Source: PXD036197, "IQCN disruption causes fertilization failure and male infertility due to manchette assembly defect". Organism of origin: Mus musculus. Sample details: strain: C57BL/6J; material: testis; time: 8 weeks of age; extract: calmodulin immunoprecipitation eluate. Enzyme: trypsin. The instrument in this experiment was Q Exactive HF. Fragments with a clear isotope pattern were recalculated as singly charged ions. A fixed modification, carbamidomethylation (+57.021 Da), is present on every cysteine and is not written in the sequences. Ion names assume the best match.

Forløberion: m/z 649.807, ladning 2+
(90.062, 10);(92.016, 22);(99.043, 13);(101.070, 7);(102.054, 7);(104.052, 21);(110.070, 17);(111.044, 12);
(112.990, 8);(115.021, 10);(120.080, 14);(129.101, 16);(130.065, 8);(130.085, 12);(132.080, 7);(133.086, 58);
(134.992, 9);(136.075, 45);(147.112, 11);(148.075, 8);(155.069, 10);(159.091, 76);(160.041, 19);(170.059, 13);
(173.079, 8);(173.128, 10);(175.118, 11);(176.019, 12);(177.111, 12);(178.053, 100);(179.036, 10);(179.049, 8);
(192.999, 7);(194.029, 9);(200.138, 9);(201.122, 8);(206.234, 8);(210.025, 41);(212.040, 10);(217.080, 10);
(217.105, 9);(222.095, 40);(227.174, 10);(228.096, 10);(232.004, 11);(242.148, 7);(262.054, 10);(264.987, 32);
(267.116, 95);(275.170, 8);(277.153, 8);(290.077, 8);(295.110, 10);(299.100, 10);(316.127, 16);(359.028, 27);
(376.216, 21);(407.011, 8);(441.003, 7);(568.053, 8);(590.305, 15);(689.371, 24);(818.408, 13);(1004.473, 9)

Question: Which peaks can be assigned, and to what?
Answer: y1 = 147.112 | y2 = 275.170 | y3 = 376.216 | y5 = 590.305 | y6 = 689.371 | y7 = 818.408 | b2 = 295.110 | y1-H2O = 129.101 | y1-NH3 = 130.085 | a2 = 267.116 | Q immonium = 101.070 | E immonium = 102.054 | M immonium = 104.052 | Y immonium = 136.075 | W immonium = 159.091

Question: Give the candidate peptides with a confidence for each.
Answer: {"MYWEVDVTQK": "99%"}